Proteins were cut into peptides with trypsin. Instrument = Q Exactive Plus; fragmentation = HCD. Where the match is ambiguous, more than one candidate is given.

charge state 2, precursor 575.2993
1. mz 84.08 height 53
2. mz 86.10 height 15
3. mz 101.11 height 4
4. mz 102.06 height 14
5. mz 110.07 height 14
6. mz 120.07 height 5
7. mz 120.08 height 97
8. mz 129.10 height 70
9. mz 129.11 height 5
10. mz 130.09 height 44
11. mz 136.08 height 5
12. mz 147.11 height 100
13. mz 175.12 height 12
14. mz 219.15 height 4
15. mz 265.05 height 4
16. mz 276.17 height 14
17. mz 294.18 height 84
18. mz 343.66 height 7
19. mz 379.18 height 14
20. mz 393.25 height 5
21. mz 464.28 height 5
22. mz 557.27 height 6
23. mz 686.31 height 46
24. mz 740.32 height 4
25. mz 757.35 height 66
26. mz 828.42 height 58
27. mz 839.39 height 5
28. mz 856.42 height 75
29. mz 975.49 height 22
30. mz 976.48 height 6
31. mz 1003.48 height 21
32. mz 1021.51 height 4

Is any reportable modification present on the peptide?
The answer is no.

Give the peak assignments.
ion	m/z
y1 +K	147.11
y2 +F	294.18
y3 +V	393.25
y4 +A	464.28
b5	557.27
b6 +E	686.31
b6²⁺	343.66
b7 +A	757.35
b7²⁺	379.18
b8 +V	856.42
b9 +F	1003.48
y1-H2O	129.10
y1-NH3	130.09
y2-H2O	276.17
b7-NH3	740.32
b8-NH3	839.39
a1	129.11
a8	828.42
a9	975.49
imm(K-NH3)	84.08
imm(K)	101.11
imm(E)	102.06
imm(F)	120.08

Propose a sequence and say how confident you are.
RDEGVEAVFK
Reliability: 99%

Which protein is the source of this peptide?
DNA-directed RNA polymerase subunit beta (rpoB, B8GZW7), residues 49 to 58.

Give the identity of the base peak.
The ion at m/z 147.11 is y1, corresponding to the last residue (K), charge 1+.